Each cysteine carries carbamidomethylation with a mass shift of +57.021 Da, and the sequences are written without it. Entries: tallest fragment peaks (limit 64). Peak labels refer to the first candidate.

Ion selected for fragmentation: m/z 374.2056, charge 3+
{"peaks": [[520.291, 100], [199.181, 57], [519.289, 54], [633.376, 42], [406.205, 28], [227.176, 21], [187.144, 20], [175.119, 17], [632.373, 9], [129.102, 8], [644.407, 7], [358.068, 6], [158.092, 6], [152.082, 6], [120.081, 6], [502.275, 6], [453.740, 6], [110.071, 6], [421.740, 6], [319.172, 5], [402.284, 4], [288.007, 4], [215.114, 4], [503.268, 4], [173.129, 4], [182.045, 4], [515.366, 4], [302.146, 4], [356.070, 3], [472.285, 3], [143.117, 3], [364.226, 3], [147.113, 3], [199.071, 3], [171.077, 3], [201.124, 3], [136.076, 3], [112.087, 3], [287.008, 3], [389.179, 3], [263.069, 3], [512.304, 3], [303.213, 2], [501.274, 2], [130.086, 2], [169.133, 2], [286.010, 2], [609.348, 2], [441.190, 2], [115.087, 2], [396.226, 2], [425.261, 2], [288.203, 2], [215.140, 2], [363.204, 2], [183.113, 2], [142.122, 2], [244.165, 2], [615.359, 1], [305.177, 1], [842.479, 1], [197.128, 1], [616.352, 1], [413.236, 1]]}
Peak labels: y1 = 175.119; y2 = 303.213; y3 = 402.284; y4 = 515.366; y5 = 644.407; y6^2+ = 396.226; y7^2+ = 453.740; b2 = 215.140; y1-NH3 = 158.092; y6-CH4SO^2+ = 364.226; y7-CH4SO = 842.479; y7-CH4SO^2+ = 421.740; y8-H2O^2+ = 501.274; b2-H2O = 197.128; a2 = 187.144; immonium R-NH3 = 112.087
Call: TIDM(+15.99)ELVKR 90%
Share of listed intensity explained: 16%; Cleavages seen: 7 of 8; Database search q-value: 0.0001; Organism: Homo sapiens; Precursor neutral mass: 1119.595 Da; Order taken from the database: T1-I2

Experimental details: Material from Homo sapiens was analysed. Recorded for this sample: material: integrin adhesion complexes from keratinocytes; time: 72 h culture; extract: DTBP-crosslinked integrin adhesion complex isolation, in-gel trypsin digestion. Enzyme used for proteolysis: trypsin. These spectra were measured on Q Exactive HF.